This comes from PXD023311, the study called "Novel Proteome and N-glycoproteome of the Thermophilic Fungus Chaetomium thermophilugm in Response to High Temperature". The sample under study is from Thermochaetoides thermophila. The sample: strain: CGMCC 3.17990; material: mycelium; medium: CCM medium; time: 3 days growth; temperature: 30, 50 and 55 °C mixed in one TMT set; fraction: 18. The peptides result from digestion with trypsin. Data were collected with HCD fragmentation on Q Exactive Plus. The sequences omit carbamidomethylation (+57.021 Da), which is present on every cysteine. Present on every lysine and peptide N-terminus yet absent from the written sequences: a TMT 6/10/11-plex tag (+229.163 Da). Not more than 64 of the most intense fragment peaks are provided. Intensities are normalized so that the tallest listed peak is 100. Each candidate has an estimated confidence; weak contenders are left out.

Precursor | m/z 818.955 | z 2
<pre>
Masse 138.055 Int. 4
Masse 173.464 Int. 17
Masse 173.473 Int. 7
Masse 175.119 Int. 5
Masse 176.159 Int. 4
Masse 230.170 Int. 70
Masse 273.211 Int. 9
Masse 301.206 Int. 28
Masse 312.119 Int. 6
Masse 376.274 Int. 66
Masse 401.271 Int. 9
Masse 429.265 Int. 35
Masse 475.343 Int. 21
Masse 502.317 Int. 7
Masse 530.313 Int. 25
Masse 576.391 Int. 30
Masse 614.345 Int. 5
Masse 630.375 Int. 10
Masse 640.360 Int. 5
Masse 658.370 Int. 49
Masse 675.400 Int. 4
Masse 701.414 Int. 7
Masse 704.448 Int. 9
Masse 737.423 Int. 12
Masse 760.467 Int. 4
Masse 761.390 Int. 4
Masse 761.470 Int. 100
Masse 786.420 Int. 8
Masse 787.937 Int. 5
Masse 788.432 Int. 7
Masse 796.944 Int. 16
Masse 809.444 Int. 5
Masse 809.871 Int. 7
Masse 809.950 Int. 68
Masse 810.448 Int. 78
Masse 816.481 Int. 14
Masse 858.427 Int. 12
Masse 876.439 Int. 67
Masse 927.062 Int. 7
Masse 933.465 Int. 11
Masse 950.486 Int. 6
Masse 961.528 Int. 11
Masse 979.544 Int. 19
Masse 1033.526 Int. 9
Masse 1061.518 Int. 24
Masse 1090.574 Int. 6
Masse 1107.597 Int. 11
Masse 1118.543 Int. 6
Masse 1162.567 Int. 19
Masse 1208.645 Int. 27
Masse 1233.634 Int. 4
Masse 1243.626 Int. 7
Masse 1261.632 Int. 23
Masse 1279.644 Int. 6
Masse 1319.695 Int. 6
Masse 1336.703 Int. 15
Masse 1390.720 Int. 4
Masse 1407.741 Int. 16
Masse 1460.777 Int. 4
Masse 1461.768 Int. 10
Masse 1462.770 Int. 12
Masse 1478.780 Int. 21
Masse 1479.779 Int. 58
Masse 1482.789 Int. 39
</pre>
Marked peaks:
mz,ion
376.274,y1
475.343,y2
576.391,y3
704.448,y4
761.470,y5
979.544,y6
1107.597,y7
1208.645,y8
1336.703,y9
301.206,b1
429.265,b2
530.313,b3
658.370,b4
876.439,b5
933.465,b6
1061.518,b7
1162.567,b8
1261.632,b9
961.528,y6-H2O
1090.574,y7-NH3
640.360,b4-H2O
858.427,b5-H2O
1243.626,b9-H2O
273.211,a1
401.271,a2
502.317,a3
630.375,a4
1033.526,a7
1233.634,a9
809.950,precursor-H2O^2
810.448,precursor-NH3^2
230.170,whole tag
First choice: AQTQW[+31.9898]GQTVK (prob. 90%)
Modified residues: dioxidation on W5
Formula: C66[13C]8H119N17[15N]2O22
Monoisotopic mass: 1635.8986 Da
Bond coverage: 9 of 9
Species: Chaetomium thermophilum
Neutral mass: 1635.895 Da